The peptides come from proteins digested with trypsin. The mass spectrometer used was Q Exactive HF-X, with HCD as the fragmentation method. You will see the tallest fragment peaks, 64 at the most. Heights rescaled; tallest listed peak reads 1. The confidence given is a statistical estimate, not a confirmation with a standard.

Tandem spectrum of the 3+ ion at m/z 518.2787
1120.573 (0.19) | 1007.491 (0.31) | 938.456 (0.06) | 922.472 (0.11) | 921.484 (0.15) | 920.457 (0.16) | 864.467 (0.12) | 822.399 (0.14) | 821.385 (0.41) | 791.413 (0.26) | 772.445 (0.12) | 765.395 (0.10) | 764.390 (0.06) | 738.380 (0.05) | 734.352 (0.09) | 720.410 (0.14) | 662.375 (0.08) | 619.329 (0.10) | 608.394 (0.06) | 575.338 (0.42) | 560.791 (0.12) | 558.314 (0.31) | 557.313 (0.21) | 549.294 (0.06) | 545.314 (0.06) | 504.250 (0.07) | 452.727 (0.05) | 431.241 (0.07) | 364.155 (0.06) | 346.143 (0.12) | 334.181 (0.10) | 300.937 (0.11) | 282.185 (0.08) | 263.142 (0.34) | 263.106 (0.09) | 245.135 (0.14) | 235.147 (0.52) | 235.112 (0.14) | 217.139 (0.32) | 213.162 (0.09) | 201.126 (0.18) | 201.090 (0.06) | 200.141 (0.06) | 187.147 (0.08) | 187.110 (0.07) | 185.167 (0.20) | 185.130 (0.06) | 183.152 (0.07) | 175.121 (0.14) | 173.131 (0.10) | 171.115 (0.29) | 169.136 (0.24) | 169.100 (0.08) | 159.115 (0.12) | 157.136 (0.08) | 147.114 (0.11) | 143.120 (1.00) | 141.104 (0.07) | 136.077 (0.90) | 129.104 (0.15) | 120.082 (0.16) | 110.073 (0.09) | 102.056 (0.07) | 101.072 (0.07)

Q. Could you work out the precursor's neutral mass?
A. 1551.814 Da. Working: subtract the proton mass 1.00728 from the m/z, then multiply by 3.

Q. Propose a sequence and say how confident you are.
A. GIYVLSVSDTSHFK - 0.99

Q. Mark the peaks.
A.
147.11 → y1 +K
431.24 → y3 +HF
619.33 → y5 +TS
734.35 → y6 +D
821.39 → y7 +S
920.46 → y8 +V
1007.49 → y9 +S
504.25 → y9 2+
1120.57 → y10 +L
560.79 → y10 2+
171.12 → b2 +GI
334.18 → b3 +Y
129.10 → y1-H2O
143.12 → a2
110.07 → immonium H
120.08 → immonium F
136.08 → immonium Y

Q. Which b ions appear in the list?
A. b2 and b3.

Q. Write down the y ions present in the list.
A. y1, y3, y5, y6, y7, y8, y9 and y10.

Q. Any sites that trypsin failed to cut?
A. The peptide contains none.

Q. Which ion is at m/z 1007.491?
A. At m/z 1007.491: y9, corresponding to the last 9 residues (SVSDTSHFK), charge 1+.